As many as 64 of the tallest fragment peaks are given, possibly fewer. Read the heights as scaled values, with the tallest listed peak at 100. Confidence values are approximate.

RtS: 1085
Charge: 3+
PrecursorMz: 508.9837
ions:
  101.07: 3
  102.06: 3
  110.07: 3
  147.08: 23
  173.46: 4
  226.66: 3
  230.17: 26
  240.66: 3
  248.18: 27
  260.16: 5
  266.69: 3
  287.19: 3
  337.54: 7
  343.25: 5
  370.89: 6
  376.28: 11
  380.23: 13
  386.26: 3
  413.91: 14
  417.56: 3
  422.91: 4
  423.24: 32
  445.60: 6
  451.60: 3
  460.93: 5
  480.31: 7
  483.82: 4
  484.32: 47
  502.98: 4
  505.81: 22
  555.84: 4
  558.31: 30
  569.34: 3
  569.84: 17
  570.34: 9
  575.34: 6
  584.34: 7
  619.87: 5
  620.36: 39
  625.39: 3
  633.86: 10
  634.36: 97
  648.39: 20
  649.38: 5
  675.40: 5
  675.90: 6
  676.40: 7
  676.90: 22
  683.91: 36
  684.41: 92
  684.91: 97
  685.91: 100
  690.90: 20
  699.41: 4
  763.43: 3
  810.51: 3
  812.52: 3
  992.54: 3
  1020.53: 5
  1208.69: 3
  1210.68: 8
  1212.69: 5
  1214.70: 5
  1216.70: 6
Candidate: (tmt)-GVGDSFK(tmt)K(tmt) [fairly confident, 90%]
Modified residues: a TMT 6/10/11-plex tag on the N-terminus, a TMT 6/10/11-plex tag on K7 and a TMT 6/10/11-plex tag on K8
Calculated mass: 1523.9280 Da
Error: +0.8 ppm
Explained intensity: 14%
Taxon: Homo sapiens
Measured neutral mass: 1523.929 Da
Peak annotations:
484.32,y4^2
558.31,b4
230.17,intact tag
376.28,y1
570.34,y6^2
575.34,b7^2
619.87,y7^2
502.98,precursor-H2O^3
287.19,b1
386.26,b2

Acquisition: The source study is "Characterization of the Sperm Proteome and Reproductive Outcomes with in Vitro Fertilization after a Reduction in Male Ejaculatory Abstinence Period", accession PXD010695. Source organism: Homo sapiens. Recorded for this sample: material: sperm from semen; clinical group: normal. The sample was digested using trypsin. The spectra come from Orbitrap Fusion, and fragmentation was by HCD.